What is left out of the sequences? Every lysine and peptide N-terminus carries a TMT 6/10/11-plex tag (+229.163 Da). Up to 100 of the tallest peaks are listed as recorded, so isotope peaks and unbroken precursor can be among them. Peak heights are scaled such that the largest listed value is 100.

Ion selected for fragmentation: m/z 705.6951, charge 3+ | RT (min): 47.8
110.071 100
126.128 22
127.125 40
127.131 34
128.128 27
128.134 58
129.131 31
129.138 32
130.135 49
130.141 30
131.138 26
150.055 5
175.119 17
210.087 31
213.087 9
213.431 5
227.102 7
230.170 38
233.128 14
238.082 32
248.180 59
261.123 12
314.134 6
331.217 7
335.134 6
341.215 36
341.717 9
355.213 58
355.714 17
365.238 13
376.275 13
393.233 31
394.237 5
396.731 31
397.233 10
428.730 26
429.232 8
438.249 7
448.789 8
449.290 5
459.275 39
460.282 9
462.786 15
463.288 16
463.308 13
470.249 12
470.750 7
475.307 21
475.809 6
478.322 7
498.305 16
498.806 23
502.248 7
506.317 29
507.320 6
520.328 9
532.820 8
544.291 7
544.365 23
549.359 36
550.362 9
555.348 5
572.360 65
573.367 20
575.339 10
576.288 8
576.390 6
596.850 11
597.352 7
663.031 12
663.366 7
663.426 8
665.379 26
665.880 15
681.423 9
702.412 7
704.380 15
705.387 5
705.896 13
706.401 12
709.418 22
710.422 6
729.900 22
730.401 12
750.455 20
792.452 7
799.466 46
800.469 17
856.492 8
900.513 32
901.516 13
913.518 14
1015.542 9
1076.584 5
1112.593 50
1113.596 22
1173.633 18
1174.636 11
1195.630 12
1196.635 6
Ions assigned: y1 +R 175.12, y6 702.41, y7 +P 799.47, y8 +T 900.51, y9 +D 1015.54, y10 +P 1112.59, b1 +T 331.22, b2 +Q 459.28, b3 +I 572.36, b4 +H 709.42, b4^2+ 355.21, b5^2+ +M(+15.99) 428.73, b6^2+ +M(+15.99) 502.25, y11-64 1195.63, b5-64 792.45, a3 544.37, a4 681.42, int PDT 314.13, immonium H 110.07, intact tag 230.17, reporter 126.13, reporter 127.13, reporter 127.13, reporter 128.13, reporter 128.13, reporter 129.13, reporter 129.14, reporter 130.14, reporter 130.14, reporter 131.14, b4^2+ M+1 355.71, b5^2+ M+1 429.23, b2 M+1 460.28, b3 M+1 573.37, b4 M+1 710.42, y7 M+1 800.47, y8 M+1 901.52, y10 M+1 1113.60, y11-64 M+1 1196.64
Proposed peptide: TQIHM(+15.99)M(+15.99)PDTPEITLAR
ID confidence: secure, 99%
Elemental formula: C87[13C]4H152N23[15N]O29S2 | Theoretical neutral mass: 2114.0703 Da | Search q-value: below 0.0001 | From protein: Nebulin (NEB, F6U1P4) | Protein's organism: Equus caballus | Measured neutral mass: 2114.063 Da

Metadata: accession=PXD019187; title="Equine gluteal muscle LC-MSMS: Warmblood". Taxonomy: Equus caballus. Peptides were generated by digestion with trypsin. Mass spectrometer: Q Exactive HF.